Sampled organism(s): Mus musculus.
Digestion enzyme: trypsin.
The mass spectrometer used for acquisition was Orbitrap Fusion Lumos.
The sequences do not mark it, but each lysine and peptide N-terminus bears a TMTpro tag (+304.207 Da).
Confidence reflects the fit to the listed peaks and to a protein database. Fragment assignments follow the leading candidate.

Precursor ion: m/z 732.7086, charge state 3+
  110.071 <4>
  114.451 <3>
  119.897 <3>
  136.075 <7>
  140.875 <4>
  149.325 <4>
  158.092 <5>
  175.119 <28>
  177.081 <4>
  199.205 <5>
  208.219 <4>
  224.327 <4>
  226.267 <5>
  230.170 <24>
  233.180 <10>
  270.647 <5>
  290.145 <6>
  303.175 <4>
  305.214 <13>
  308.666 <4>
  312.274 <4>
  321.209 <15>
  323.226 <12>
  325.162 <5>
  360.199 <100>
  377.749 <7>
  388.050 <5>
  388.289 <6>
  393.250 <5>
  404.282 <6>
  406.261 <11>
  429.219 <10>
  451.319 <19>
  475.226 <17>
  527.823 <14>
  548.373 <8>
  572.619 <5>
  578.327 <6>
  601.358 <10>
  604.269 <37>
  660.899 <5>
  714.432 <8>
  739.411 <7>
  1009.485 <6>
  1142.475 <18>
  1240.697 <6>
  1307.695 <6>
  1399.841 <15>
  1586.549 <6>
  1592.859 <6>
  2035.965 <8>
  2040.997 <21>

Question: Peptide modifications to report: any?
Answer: Yes. Modification list: deamidation on N10.

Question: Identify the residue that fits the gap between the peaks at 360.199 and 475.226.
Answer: The interval measures 115.027 and matches asparagine (N) with deamidation, residue mass 115.027.

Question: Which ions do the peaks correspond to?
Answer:
175.119 → y1 +R
303.175 → y2 +Q
360.199 → y3 +G
475.226 → y4 +N[Deamidated]
604.269 → y5 +E
1142.475 → y9
406.261 → b1 +T
527.823 → b4(2+) +KTD
601.358 → b5(2+) +F
739.411 → b7(2+) +FE
158.092 → y1-NH3
305.214 → whole tag

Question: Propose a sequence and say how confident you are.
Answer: TKTDFFEDEN[Deamidated]GQR
Confidence: 99%

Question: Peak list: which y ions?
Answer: y1, y2, y3, y4, y5 and y9.